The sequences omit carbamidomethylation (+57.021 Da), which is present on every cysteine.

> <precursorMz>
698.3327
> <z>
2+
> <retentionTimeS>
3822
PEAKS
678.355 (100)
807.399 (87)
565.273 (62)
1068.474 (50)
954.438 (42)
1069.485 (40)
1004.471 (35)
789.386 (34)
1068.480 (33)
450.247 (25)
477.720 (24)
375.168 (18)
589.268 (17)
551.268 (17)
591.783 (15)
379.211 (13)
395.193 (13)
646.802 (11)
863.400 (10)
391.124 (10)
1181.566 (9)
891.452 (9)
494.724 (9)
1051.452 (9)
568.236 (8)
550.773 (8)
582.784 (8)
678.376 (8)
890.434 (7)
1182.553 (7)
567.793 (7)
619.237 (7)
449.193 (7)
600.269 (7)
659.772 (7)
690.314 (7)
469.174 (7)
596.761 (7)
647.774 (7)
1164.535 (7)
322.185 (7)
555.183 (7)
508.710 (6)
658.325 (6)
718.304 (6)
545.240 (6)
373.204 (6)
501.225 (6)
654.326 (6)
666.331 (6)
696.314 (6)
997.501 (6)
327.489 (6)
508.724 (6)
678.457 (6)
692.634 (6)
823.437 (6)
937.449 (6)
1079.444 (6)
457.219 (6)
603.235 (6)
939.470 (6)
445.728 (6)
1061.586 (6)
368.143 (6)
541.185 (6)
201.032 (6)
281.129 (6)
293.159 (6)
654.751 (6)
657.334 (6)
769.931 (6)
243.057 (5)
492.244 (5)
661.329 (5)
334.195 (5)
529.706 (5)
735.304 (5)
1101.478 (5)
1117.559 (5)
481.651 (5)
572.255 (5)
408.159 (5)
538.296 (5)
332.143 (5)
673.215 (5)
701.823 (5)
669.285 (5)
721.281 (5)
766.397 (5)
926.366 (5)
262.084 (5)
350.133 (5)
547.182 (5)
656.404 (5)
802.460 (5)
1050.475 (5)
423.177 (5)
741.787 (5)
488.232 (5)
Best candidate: DVINM[Oxidation]ELDAGFR
Estimated confidence: 99%
Molecular formula: C59H94N16O21S
Share of listed intensity explained: 52%
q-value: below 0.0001
Measured neutral mass: 1394.651 Da
Assigned peaks: {"y6": 678.355, "y7": 807.399, "y5": 565.273, "y8": 954.438, "y9+i": 1069.485, "y7-H2O": 789.386, "y9": 1068.480, "y4": 450.247, "y8²⁺": 477.720, "internal INM[Oxidation]": 375.168, "b5": 589.268, "y3": 379.211, "y7-H2O²⁺": 395.193, "y10": 1181.566, "y9-NH3": 1051.452, "y8-CH4SO": 890.434, "a6": 690.314, "y10-NH3": 1164.535, "y2": 322.185, "b6": 718.304, "prec-CH4SO²⁺": 666.331, "y6-NH3": 661.329, "y10-CH4SO": 1117.559, "internal NM[Oxidation]": 262.084, "y9-H2O": 1050.475}

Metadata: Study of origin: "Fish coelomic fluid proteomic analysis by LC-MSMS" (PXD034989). Proteins were cut into peptides with trypsin. The spectra were recorded on timsTOF Pro.